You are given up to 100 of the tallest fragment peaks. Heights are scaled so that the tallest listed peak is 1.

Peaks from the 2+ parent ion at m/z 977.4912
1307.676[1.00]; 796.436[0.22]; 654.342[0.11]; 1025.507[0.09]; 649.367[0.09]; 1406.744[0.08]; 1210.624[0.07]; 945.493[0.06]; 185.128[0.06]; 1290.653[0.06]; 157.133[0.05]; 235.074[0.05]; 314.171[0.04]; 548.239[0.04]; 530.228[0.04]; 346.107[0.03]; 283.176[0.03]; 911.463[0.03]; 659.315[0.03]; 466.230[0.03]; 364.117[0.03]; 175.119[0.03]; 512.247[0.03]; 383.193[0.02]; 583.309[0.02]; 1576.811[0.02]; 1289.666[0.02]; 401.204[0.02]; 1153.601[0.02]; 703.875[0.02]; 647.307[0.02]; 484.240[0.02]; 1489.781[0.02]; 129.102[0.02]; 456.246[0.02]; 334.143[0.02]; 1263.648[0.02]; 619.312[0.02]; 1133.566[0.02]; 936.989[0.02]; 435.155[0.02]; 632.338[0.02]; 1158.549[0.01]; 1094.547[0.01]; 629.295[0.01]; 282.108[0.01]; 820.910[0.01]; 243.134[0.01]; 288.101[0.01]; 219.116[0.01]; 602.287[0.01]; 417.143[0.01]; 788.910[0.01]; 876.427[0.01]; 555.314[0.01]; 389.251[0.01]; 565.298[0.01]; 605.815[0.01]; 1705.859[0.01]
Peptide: ALESM[+15.9949]VPGKNDFPYTIR (very high)
Formula: C87H136N22O27S; Error: +0.6 ppm; Explained intensity: 93%; Precursor neutral mass: 1952.968 Da; Stretches of unproven order: A1-L2, P13-Y14, T15-I16
What each peak is: [(157.133, "a2"), (175.119, "y1"), (185.128, "b2"), (235.074, "internal-SM[+15.9949]"), (243.134, "internal-LE"), (283.176, "internal-PGK"), (314.171, "b3"), (334.143, "internal-SM[+15.9949]V"), (346.107, "internal-ESM[+15.9949]-H2O"), (364.117, "internal-ESM[+15.9949]"), (383.193, "b4-H2O"), (389.251, "y3"), (401.204, "b4"), (484.240, "b5-CH4SO"), (512.247, "internal-PGKND"), (530.228, "b5-H2O"), (548.239, "b5"), (583.309, "b6-CH4SO"), (605.815, "y10^2+"), (619.312, "a6"), (629.295, "b6-H2O"), (632.338, "y5-NH3"), (647.307, "b6"), (649.367, "y5"), (654.342, "y11^2+"), (659.315, "internal-PGKNDF"), (703.875, "y12^2+"), (788.910, "y14-CH4SO^2+"), (796.436, "y6"), (820.910, "y14^2+"), (876.427, "y15-H2O^2+"), (911.463, "y7"), (945.493, "precursor-CH4SO^2+"), (1025.507, "y8"), (1094.547, "b11-CH4SO"), (1153.601, "y9"), (1158.549, "b11"), (1210.624, "y10"), (1289.666, "y11-H2O"), (1290.653, "y11-NH3"), (1307.676, "y11"), (1406.744, "y12"), (1489.781, "y13-CH4SO"), (1576.811, "y14-CH4SO"), (1705.859, "y15-CH4SO")]

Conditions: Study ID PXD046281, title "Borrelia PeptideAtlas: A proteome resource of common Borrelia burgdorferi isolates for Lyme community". The origin of the sample is Borreliella burgdorferi. Conditions of this sample: run type: fraction series; strain: B31-5A4; extract: total proteome, high pH reversed-phase fractionation; fraction: fraction 8.